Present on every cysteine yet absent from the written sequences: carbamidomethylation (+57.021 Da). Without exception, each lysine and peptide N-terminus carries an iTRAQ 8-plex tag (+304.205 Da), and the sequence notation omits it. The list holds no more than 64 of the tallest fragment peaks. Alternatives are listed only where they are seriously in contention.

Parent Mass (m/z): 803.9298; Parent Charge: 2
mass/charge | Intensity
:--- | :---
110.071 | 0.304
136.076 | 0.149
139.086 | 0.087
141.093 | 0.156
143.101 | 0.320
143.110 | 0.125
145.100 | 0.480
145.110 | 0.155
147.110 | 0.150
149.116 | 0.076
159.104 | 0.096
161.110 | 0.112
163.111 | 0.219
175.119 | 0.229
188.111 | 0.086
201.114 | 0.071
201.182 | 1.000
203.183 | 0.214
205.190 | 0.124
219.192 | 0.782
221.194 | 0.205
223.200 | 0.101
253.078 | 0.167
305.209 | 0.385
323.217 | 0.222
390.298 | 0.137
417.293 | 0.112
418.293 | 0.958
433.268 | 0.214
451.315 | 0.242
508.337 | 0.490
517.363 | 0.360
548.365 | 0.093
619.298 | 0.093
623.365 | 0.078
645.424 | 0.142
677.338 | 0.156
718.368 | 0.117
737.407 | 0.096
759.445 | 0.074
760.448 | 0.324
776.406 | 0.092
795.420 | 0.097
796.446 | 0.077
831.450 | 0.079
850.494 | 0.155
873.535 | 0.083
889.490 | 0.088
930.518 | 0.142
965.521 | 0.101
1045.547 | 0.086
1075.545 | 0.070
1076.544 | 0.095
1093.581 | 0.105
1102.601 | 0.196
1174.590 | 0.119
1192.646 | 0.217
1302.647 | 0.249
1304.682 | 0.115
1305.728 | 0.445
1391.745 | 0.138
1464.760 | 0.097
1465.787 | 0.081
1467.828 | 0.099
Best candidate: QEDVIVAANMGR
Confidence in the match: 90%
Modifications: only the fixed ones
Elemental formula: C60[13C]7H115N20[15N]O22S
Error: -0.1 ppm
Matched intensity: 12%
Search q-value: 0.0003
Source protein: I/LWEQ domain-containing protein (C7M84_017129, A0A423SL96)
Protein positions: 78-89
Organism: Penaeus vannamei
Neutral mass: 1605.845 Da
Explained peaks:
| m/z | ion |
|---|---|
| 175.119 | y1 |
| 433.268 | b1 |
| 619.298 | y6 |
| 677.338 | b3 |
| 718.368 | y7 |
| 776.406 | b4 |
| 795.420 | p-NH3^2+ |
| 831.450 | y8 |
| 889.490 | b5 |
| 930.518 | y9 |
| 1045.547 | y10 |
| 1174.590 | y11 |

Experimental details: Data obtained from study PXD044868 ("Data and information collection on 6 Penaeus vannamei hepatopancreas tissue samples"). The sample comes from Penaeus vannamei. Sample details: material: hepatopancreas; treatment: white spot syndrome virus infection; time: 12 h post infection. Proteolysis: trypsin. Mass spectrometer: Q Exactive HF.